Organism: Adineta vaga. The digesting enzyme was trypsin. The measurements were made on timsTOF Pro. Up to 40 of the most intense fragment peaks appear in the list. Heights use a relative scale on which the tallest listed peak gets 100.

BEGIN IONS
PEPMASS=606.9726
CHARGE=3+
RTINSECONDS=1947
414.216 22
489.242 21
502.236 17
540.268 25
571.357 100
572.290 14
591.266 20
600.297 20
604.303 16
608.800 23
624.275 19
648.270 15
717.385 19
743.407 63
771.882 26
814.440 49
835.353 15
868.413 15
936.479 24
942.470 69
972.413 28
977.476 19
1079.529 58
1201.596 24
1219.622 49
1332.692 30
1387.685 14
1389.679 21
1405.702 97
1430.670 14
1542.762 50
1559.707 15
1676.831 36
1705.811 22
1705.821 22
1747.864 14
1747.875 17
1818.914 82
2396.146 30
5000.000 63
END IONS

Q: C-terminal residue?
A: It is arginine (R).

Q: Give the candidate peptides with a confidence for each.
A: {"LYHWGPNHAGDPVVTR": "near certain, 99%"}

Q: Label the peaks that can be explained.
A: 571.357: y5 | 743.407: y7 | 814.440: y8 | 1219.622: y12 | 1405.702: y13 | 1542.762: y14 | 771.882: y14^2+ | 1705.821: y15 | 414.216: b3 | 600.297: b4 | 868.413: b7 | 1201.596: y12-18 | 1387.685: y13-18 | 1818.914: precursor